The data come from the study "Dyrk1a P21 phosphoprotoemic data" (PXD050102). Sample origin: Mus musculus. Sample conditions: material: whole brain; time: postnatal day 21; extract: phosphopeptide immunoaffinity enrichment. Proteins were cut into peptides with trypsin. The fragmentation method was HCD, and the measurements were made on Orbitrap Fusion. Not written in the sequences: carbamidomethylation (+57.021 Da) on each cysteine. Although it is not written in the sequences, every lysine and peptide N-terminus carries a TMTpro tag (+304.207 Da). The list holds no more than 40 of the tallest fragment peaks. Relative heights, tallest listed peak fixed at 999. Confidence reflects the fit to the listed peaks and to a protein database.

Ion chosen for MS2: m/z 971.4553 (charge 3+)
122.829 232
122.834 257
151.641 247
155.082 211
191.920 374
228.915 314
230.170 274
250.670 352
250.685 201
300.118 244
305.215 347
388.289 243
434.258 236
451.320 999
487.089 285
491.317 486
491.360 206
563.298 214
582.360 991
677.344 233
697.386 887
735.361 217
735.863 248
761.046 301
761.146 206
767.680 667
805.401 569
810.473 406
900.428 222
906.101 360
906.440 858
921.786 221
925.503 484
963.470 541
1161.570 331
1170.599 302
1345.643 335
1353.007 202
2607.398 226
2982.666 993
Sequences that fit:
1) EENQTGPTT(ph)TP(ox)SDTQDLDMK (0.99)
Modifications: phosphorylation on T9 and oxidation on P11; Formula: C104[13C]14H193N26[15N]4O50PS; Precursor error: +5.1 ppm; Matched intensity: 52%; Species: Mus musculus; Order not fixed by the main ion series: P7-T8, T9-T10, P11-Q15
Peak labels: int GP at 155.082, cleaved tag at 305.215, b1 at 434.258, y1 at 451.320, b2 at 563.298, y2 at 582.360, b3 at 677.344, y3 at 697.386, y10²⁺ at 735.361, y10²⁺ M+1 at 735.863, b4 at 805.401, y4 at 810.473, b5 at 906.440, y5 at 925.503, b6 at 963.470, b8 at 1161.570, b10-H3PO4 at 1345.643